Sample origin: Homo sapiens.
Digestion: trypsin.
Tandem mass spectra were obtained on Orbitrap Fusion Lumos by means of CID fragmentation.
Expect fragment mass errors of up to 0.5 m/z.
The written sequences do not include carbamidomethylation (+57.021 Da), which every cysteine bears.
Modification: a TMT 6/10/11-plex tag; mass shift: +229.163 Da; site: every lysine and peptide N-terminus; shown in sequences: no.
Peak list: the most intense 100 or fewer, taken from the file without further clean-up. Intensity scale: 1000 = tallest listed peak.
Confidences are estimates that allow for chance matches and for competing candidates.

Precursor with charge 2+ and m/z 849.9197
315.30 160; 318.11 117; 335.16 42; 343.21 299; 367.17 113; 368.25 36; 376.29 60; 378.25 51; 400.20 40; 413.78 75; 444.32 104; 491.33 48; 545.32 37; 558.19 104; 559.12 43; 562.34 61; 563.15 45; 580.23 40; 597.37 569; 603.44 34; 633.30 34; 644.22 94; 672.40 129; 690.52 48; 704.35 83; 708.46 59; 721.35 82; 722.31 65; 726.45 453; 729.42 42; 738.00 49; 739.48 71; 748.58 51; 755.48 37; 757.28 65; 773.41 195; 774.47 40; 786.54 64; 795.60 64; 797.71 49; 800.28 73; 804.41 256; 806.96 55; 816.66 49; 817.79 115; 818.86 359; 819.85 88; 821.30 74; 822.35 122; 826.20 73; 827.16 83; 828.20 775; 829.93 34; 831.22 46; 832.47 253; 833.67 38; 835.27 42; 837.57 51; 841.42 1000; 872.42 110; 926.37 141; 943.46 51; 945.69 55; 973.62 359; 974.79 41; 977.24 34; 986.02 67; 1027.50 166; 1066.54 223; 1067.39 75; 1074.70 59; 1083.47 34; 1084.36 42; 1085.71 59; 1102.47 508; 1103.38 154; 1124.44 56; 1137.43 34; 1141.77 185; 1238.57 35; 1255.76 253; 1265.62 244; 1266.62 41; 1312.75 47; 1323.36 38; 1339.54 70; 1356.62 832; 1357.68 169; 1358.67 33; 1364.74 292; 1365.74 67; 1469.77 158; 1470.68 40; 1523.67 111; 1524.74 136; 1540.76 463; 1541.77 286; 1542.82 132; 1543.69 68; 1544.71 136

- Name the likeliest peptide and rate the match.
  1) ITNNTAEEYVCR - 99%

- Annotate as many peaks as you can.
  1356.62 (y11); 597.37 (y4); 1102.47 (b8); 726.45 (y5); 973.62 (b7); 343.21 (b1); 1364.74 (b10); 1255.76 (y10); 1265.62 (b9); 773.41 (b5); 1141.77 (y9); 1357.68 (y11 isotope); 1027.50 (y8); 315.30 (a1); 1103.38 (b8 isotope); 926.37 (y7); 1524.74 (b11); 672.40 (b4); 318.11 (y2-NH3); 558.19 (b3); 444.32 (b2); 1339.54 (y11-NH3); 1365.74 (b10 isotope); 708.46 (y5-H2O); 1085.71 (b8-NH3); 1124.44 (y9-NH3); 559.12 (b3 isotope); 335.16 (y2); 974.79 (b7 isotope); 1266.62 (b9 isotope); 774.47 (b5 isotope); 580.23 (y4-NH3); 755.48 (b5-H2O); 1238.57 (y10-NH3)

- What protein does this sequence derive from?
  Protein-glutamine gamma-glutamyltransferase 2 (TGM2, P21980), residues 495 to 506.

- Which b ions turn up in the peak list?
  b1, b2, b3, b4, b5, b7, b8, b9, b10 and b11.

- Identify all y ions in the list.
  y2, y4, y5, y7, y8, y9, y10 and y11.

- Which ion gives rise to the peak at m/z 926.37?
  m/z 926.37 is labelled y7, which refers to the last 7 residues (AEEYVCR), charge 1+.